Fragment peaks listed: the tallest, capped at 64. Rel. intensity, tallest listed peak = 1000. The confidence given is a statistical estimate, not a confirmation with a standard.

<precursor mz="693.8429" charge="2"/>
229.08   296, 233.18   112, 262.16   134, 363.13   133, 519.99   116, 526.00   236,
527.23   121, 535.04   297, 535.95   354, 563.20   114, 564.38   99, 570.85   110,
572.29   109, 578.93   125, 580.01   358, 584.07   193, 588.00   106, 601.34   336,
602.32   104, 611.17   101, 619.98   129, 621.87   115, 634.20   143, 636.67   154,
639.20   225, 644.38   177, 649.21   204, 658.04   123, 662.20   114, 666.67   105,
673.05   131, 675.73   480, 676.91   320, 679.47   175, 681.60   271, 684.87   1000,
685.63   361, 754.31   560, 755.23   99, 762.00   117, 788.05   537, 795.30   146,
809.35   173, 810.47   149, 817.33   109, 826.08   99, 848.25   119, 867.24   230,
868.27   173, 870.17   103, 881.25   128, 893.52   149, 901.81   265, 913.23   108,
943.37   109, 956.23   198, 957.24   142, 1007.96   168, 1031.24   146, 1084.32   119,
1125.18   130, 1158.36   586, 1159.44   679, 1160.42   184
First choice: VESGFLDLYTDK
Match probability: 99%
Modified residues: none
Chemical formula: C63H95N13O22
Precursor mass error: -0.2 ppm
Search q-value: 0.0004
Measured neutral mass: 1385.671 Da
Order taken from the database: G4-F5, D11-K12
Assigned peaks: b2 at 229.08; y2 at 262.16; y3 at 363.13; b5 at 519.99; y4 at 526.00; y9(2+) at 535.95; y10(2+) at 580.01; y5 at 639.20; y11(2+) at 644.38; p-H2O(2+) at 684.87; y6 at 754.31; y6+i at 755.23; y7 at 867.24; y10 at 1158.36

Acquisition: enzyme=trypsin. The method of fragmentation was CID. Fragment tolerance: 0.5 m/z.